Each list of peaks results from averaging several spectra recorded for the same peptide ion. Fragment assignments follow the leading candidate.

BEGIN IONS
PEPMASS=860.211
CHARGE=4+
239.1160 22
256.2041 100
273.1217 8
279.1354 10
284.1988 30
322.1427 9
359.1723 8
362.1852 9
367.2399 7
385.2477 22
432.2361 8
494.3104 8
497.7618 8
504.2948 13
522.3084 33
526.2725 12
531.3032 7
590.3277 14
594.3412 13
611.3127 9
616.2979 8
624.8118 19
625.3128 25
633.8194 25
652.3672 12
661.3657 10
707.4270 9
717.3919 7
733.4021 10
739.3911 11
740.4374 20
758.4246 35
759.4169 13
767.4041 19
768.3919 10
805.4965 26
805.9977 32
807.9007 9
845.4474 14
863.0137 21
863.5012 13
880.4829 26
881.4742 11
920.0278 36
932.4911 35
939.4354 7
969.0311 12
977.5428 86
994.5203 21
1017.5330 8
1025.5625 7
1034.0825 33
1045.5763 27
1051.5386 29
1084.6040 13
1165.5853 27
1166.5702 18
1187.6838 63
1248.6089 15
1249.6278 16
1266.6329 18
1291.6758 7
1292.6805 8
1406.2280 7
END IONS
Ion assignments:
590.3277	y5
661.3657	y6 +A
758.4246	y7 +P
845.4474	y8 +S
932.4911	y9 +S
1045.5763	y10 +L
994.5203	y18^2
359.1723	y3-17
717.3919	b13-17^2
759.4169	y7 iso1
Match: KIITHPNFNGNTLDNDIMLIKLSSPATLNSR [0.60]

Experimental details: The sample derives from Escherichia coli. These are HCD spectra.